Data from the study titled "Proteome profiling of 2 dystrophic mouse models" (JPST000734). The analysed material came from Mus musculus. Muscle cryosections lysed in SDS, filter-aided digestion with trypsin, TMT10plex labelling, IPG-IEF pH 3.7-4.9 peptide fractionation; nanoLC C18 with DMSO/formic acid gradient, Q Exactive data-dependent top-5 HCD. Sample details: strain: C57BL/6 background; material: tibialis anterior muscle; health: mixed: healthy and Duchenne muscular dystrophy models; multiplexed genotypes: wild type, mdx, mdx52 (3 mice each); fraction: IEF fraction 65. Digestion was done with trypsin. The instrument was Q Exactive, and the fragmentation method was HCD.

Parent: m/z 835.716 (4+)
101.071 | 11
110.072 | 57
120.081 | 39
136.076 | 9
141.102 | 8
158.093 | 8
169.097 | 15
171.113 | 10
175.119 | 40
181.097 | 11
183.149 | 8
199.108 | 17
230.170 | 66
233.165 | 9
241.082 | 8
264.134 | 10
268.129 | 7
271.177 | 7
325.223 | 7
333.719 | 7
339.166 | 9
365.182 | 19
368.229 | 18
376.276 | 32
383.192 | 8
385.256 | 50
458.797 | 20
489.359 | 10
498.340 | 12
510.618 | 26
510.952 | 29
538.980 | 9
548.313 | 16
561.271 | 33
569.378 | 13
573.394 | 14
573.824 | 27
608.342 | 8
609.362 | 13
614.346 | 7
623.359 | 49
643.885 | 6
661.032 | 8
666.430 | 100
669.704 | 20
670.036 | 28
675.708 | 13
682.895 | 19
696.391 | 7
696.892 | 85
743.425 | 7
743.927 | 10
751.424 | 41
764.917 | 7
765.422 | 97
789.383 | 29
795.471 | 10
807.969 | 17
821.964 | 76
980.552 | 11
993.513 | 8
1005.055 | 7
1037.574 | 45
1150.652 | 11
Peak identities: 175.119 (y1 +R) | 385.256 (y3 +PL) | 498.340 (y4 +L) | 569.378 (y5 +A) | 666.430 (y6 +P) | 333.719 (y6(2+)) | 795.471 (y7 +E) | 980.552 (y9 +GQ) | 1037.574 (y10 +G) | 1150.652 (y11 +I) | 561.271 (b3 +[TMT6plex]-ESD) | 789.383 (b5 +LD) | 573.824 (b6(2+) +K[TMT6plex]) | 623.359 (b7(2+) +V) | 696.892 (b8(2+) +F) | 765.422 (b9(2+) +H) | 510.618 (b9(3+)) | 821.964 (b10(2+) +L) | 548.313 (b10(3+)) | 614.346 (b12(3+) +PT) | 158.093 (y1-NH3) | 271.177 (y2-NH3) | 368.229 (y3-NH3) | 141.102 (PA-CO internal) | 169.097 (PA internal) | 171.113 (IG internal) | 181.097 (PT-H2O internal) | 199.108 (PT internal) | 101.071 (imm(Q)) | 110.072 (imm(H)) | 120.081 (imm(F)) | 230.170 (whole tag) | 510.952 (b9(3+) 13C)
Best match: [TMT6plex]-ESDLDK[TMT6plex]VFHLPTTTFIGGQEPALPLR 99%
Modifications: a TMT 6/10/11-plex tag on the N-terminus and a TMT 6/10/11-plex tag on K6
Molecular formula: C147[13C]8H245N35[15N]2O44
Calculated mass: 3338.8280 Da
Share of listed intensity explained: 72%
Bonds covered: 17 of 25
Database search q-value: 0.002
Measured neutral mass: 3338.835 Da
Stretches of unproven order: E1-D3, L4-D5, P11-T12, T13-F15, G18-Q19, P24-L25